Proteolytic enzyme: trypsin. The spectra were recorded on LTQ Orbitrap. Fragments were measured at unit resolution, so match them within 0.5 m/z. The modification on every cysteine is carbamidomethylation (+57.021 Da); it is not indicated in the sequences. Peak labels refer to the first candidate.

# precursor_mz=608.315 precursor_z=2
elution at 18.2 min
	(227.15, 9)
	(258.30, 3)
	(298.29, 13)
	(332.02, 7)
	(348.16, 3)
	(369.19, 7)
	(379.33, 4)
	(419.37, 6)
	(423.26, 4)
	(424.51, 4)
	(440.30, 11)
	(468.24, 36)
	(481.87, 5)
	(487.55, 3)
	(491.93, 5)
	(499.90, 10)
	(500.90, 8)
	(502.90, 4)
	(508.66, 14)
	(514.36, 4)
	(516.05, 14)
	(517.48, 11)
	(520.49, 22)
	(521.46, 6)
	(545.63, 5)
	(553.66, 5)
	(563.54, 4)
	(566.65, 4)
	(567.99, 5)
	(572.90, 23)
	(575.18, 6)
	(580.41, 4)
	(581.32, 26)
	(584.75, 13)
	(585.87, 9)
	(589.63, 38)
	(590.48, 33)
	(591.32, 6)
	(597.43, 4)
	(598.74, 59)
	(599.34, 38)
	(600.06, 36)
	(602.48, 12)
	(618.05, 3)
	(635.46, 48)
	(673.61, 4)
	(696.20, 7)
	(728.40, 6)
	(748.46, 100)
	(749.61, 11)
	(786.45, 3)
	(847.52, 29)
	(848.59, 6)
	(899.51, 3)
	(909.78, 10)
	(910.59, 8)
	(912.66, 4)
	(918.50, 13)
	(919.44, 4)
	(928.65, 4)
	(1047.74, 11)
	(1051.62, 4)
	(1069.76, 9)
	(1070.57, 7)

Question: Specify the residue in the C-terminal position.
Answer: It is lysine (K).

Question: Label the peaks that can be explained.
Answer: 419.37 y_4 | 520.49 y_5 | 635.46 y_6 | 748.46 y_7 | 847.52 y_8 | 918.50 y_9 | 1047.74 y_10 | 572.90 y_11++ | 298.29 b_3 | 369.19 b_4 | 468.24 b_5 | 581.32 b_6 | 1069.76 b_11 | 258.30 y_2-NH3 | 563.54 b_6-H2O | 1051.62 b_11-H2O | 440.30 a_5 | 599.34 precursor-H2O++ | 521.46 y_5 isotope | 749.61 y_7 isotope | 848.59 y_8 isotope | 919.44 y_9 isotope | 1070.57 b_11 isotope

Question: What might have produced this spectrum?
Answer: APEAVLDTSGQK
Match confidence: near certain

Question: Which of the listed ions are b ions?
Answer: b3, b4, b5, b6 and b11.

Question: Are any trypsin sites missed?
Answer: None present.

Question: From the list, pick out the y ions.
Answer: y4, y5, y6, y7, y8, y9, y10 and y11.